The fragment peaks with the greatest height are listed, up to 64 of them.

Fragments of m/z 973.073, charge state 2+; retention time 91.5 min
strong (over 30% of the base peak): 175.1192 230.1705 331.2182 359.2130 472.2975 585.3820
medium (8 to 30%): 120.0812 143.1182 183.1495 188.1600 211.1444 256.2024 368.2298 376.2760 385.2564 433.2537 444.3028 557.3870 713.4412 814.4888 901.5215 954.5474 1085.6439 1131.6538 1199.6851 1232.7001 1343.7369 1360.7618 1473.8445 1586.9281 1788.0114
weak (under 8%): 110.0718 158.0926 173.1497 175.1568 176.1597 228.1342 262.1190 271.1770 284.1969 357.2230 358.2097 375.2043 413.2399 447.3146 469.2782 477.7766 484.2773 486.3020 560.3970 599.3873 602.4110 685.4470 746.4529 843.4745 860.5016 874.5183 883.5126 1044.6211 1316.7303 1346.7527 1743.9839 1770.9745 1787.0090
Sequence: (tmt)-ELIQTSALNFLTPLR (99%)
PTMs: a TMT 6/10/11-plex tag on the N-terminus | Formula: C86[13C]4H150N21[15N]O25 | Theoretical neutral mass: 1944.1247 Da | Explained intensity: 80% | Cleavages seen: 12 of 14 | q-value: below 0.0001
Annotated peaks: 175.1192 [y1], 385.2564 [y3], 486.3020 [y4], 599.3873 [y5], 746.4529 [y6], 860.5016 [y7], 1044.6211 [y9], 1131.6538 [y10], 1232.7001 [y11], 1360.7618 [y12], 1473.8445 [y13], 1586.9281 [y14], 359.2130 [b1], 472.2975 [b2], 585.3820 [b3], 713.4412 [b4], 814.4888 [b5], 901.5215 [b6], 1085.6439 [b8], 1199.6851 [b9], 1346.7527 [b10], 158.0926 [y1-NH3], 271.1770 [y2-NH3], 368.2298 [y3-NH3], 469.2782 [y4-NH3], 843.4745 [y7-NH3], 1343.7369 [y12-NH3], 883.5126 [b6-H2O], 954.5474 [b7-H2O], 331.2182 [a1], 444.3028 [a2], 557.3870 [a3], 685.4470 [a4], 183.1495 [internal PL-CO], 211.1444 [internal PL], 228.1342 [internal LN], 262.1190 [internal NF], 375.2043 [internal LNF], 120.0812 [immonium F], 230.1705 [whole tag]

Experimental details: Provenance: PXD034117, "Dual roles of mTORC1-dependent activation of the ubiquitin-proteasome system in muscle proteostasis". Source organism: Mus musculus. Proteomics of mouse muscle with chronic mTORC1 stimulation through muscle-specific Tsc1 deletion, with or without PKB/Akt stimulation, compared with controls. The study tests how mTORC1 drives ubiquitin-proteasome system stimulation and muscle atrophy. The sample: material: skeletal muscle. Proteins were digested with trypsin. Mass spectrometer: Q Exactive HF.